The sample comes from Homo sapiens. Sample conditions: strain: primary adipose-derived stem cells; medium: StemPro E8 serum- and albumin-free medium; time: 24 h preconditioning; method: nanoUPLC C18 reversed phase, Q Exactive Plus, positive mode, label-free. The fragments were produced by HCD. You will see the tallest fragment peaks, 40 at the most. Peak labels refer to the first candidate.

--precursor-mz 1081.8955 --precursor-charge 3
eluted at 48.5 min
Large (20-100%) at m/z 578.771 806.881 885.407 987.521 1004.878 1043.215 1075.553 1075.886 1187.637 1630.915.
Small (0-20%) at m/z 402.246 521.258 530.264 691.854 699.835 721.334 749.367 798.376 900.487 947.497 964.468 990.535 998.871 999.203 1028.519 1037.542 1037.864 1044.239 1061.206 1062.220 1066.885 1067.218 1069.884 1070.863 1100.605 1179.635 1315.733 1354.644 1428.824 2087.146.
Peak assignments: [(402.246, "y3"), (521.258, "b9²⁺"), (578.771, "b10²⁺"), (699.835, "b12²⁺"), (749.367, "b13²⁺"), (798.376, "b14-NH3²⁺"), (806.881, "b14²⁺"), (885.407, "b8"), (900.487, "y7"), (964.468, "b17²⁺"), (987.521, "y8"), (1004.878, "y26³⁺"), (1028.519, "b18²⁺"), (1043.215, "y27³⁺"), (1075.553, "precursor-H2O³⁺"), (1075.886, "precursor-NH3³⁺"), (1100.605, "y9"), (1179.635, "y20²⁺"), (1187.637, "y10"), (1315.733, "y11"), (1428.824, "y12"), (1630.915, "y14"), (2087.146, "y18")]
Sequences that fit:
* DDANVVRDRDLEVDTTLKSLSQQIENIR selected as M+1 | 90%
Theoretical neutral mass: 3241.6539 Da
Backbone bonds with an ion: 15 of 27
Protein match: Collagen alpha-1(I) chain (COL1A1, P02452)
Position in protein: 1219-1246
Neutral mass: 3242.665 Da (M+1 peak)
Residues whose order the peaks leave open: A3-D8, L11-E12, Q22-E25, N26-R28